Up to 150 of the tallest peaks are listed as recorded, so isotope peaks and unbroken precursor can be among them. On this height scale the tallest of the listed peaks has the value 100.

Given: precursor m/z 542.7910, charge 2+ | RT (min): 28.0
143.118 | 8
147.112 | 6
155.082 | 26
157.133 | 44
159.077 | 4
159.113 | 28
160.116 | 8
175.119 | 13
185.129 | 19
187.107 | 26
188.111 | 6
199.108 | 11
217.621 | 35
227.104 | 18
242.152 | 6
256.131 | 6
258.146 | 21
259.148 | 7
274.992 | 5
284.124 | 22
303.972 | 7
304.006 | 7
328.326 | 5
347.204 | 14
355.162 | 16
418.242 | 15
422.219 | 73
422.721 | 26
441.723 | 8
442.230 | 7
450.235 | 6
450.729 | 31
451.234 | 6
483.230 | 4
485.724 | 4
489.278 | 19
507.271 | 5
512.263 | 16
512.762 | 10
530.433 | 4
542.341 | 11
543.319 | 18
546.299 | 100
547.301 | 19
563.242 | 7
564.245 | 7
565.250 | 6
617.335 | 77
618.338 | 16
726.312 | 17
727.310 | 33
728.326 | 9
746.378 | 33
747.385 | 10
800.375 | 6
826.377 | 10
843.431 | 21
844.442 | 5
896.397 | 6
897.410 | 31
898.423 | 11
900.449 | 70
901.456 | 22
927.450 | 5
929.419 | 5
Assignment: ALGPEAGAAATR (confidence 99%)
Modified residues: none
Chemical formula: C45H77N15O16
Theoretical neutral mass: 1083.5673 Da
Error: +0.2 ppm
Intensity explained: 65%
Cleavages seen: 10 of 11
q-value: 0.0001
Interpreted peaks: 155.082 (int(GP)), 157.133 (a2), 175.119 (y1), 185.129 (b2), 199.108 (int(PE-CO)), 227.104 (int(PE)), 242.152 (b3), 284.124 (int(GPE)), 347.204 (y3), 355.162 (int(GPEA)), 418.242 (y4), 422.219 (y9^2), 422.721 (y9^2 isotope), 441.723 (y10-H2O^2), 450.235 (b5-H2O), 450.729 (y10^2), 451.234 (y10^2 isotope), 489.278 (y5), 507.271 (y11^2), 546.299 (y6), 547.301 (y6 isotope), 617.335 (y7), 618.338 (y7 isotope), 746.378 (y8), 747.385 (y8 isotope), 843.431 (y9), 844.442 (y9 isotope), 900.449 (y10), 901.456 (y10 isotope)

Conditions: Sample source (organism): Danio rerio. Sample conditions: material: photoreceptor outer segments (retina); genotype: bbs1 knockout; time: adult, 5 months; extract: sucrose gradient enriched outer segments. Enzyme used for proteolysis: trypsin. Measured on Q Exactive HF (HCD).